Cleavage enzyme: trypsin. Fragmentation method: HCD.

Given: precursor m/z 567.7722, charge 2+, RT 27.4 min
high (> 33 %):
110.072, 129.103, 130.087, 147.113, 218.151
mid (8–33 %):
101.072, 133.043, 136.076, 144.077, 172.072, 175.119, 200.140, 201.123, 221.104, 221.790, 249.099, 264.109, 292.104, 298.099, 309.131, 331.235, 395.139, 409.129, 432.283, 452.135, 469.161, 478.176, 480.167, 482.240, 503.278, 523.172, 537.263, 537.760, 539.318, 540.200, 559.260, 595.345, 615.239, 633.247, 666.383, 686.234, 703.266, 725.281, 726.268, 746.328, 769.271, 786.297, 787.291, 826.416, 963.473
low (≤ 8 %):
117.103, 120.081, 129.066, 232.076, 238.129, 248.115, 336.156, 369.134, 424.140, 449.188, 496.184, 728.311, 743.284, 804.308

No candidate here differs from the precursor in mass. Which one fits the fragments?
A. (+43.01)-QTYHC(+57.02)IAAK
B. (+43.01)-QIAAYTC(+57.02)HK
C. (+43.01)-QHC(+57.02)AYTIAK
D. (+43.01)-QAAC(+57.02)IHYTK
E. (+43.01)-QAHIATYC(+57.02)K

Select C ((+43.01)-QHC(+57.02)AYTIAK). b and y ion matches: 5 for A, 4 for B, 15 for C, 4 for D and 4 for E.

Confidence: 99%
Peak assignments:
- y1, 147.113
- y2, 218.151
- y3, 331.235
- y4, 432.283
- y5, 595.345
- y6, 666.383
- y7, 826.416
- y8, 963.473
- y8++, 482.240
- b1, 172.072
- b2, 309.131
- b3, 469.161
- b4, 540.200
- b5, 703.266
- b6, 804.308
- y1-H2O, 129.103
- y1-NH3, 130.087
- y2-H2O, 200.140
- y2-NH3, 201.123
- b2-NH3, 292.104
- b3-NH3, 452.135
- b4-NH3, 523.172
- b5-NH3, 686.234
- b6-H2O, 786.297
- b6-NH3, 787.291
- a1, 144.077
- prec-NH3++, 559.260
- internal-C(+57.02)A, 232.076
- internal-HC(+57.02), 298.099
- internal-AYT, 336.156
- internal-HC(+57.02)A, 369.134
- internal-C(+57.02)AY, 395.139
- internal-C(+57.02)AYT, 496.184
- Q immonium, 101.072
- H immonium, 110.072
- C(cam) immonium, 133.043
- Y immonium, 136.076